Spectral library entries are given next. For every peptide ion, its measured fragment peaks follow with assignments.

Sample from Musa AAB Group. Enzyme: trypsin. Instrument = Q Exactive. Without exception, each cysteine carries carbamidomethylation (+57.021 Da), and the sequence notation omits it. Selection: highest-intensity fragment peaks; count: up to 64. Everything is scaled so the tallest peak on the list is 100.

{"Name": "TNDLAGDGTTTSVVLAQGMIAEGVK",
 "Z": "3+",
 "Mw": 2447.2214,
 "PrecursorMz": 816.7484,
 "moz": [173.128, 185.164, 199.490, 201.123, 216.097, 230.077, 244.164, 258.147, 264.551, 286.139, 286.839, 303.204, 311.208, 331.125, 432.244, 444.206, 471.174, 503.282, 508.279, 515.248, 550.240, 608.276, 616.365, 658.333, 695.742, 747.411, 804.428, 806.411, 818.416, 915.466, 932.490, 948.518, 1003.520, 1116.607, 1117.606, 1146.545, 1204.615, 1205.631, 2247.323],
 "intensity": [8, 11, 5, 15, 12, 6, 6, 6, 6, 14, 6, 16, 8, 45, 9, 12, 8, 26, 8, 11, 8, 13, 13, 11, 8, 11, 100, 10, 15, 15, 57, 11, 85, 33, 35, 14, 10, 11, 12],
 "label": ["", "", "", "", "b(2)", "int. ND", "", "", "", "int. EGV", "", "y(3)", "", "b(3)", "y(4)", "b(4)", "", "y(5)", "", "b(5)", "", "", "y(6)", "", "", "y(7)", "y(8)", "", "", "y(9)-NH3", "y(9)", "", "y(10)", "y(11)", "y(11) iso1", "", "", "", ""]}
Estimated confidence: secure

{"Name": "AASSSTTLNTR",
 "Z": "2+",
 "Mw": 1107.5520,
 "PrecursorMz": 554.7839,
 "moz": [84.075, 85.043, 86.097, 88.039, 101.071, 102.056, 110.071, 112.278, 115.087, 129.102, 130.086, 133.042, 136.075, 141.101, 143.082, 147.113, 173.128, 175.094, 186.124, 187.128, 204.133, 207.113, 212.103, 225.619, 230.113, 235.107, 244.092, 248.595, 252.109, 365.194, 376.218, 378.703, 390.207, 401.440, 442.882, 447.218, 451.533, 465.740, 503.293, 505.254, 545.612, 552.791, 604.338, 705.386, 762.356, 792.412, 827.770, 859.396, 876.395, 877.390, 879.460, 966.475],
 "intensity": [32, 4, 23, 4, 9, 5, 29, 5, 44, 64, 11, 5, 75, 5, 65, 25, 18, 17, 6, 6, 6, 100, 9, 5, 19, 23, 6, 6, 6, 5, 10, 6, 6, 5, 6, 7, 5, 8, 11, 6, 5, 7, 32, 23, 19, 20, 5, 7, 21, 41, 16, 20],
 "label": ["", "", "immonium L/I", "", "", "", "", "", "a(2)", "", "", "", "", "", "b(2)", "", "", "", "", "", "", "", "b(3)-H2O", "", "b(3)", "", "", "", "", "", "", "", "y(3)", "", "", "", "", "", "y(4)", "", "", "", "y(5)", "y(6)", "", "y(7)", "", "", "", "", "y(8)", "y(9)"]}
Estimated confidence: secure